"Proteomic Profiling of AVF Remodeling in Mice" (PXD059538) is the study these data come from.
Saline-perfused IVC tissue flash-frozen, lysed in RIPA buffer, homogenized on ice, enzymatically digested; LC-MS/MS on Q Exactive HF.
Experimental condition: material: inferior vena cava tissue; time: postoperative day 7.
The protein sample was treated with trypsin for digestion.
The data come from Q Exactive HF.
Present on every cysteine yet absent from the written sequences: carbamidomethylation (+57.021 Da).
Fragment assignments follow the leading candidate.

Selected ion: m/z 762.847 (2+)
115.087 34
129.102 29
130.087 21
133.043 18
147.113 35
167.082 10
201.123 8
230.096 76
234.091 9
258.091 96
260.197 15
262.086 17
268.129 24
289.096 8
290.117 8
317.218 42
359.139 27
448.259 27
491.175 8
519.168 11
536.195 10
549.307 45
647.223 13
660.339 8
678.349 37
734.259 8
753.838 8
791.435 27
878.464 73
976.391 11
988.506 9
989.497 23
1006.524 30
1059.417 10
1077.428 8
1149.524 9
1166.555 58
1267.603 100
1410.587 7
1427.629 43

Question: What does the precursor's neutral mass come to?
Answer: 1523.679 Da, from (m/z − 1.00728) × 2.

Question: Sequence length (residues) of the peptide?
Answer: Residues: 13.

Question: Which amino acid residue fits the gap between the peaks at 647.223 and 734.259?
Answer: Taking the difference yields 87.036, in agreement with serine (S), residue mass 87.032.

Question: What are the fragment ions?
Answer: 147.113 (y1 +K); 260.197 (y2 +L); 317.218 (y3 +G); 448.259 (y4 +M); 549.307 (y5 +T); 678.349 (y6 +E); 791.435 (y7 +L); 878.464 (y8 +S); 1006.524 (y9 +Q); 1166.555 (y10 +C); 1267.603 (y11 +T); 1427.629 (y12 +C); 258.091 (b2 +PC); 359.139 (b3 +T); 519.168 (b4 +C); 647.223 (b5 +Q); 734.259 (b6 +S); 976.391 (b8 +LE); 1077.428 (b9 +T); 129.102 (y1-18); 130.087 (y1-17); 660.339 (y6-18); 988.506 (y9-18); 989.497 (y9-17); 1149.524 (y10-17); 1059.417 (b9-18); 230.096 (a2); 491.175 (a4); 753.838 (p-18^2+); 201.123 (internal SL); 234.091 (internal CT-28); 262.086 (internal CT); 289.096 (internal CQ); 290.117 (internal TMG); 133.043 (immonium C(cam))

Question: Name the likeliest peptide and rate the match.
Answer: PCTCQSLETMGLK
Reliability: near certain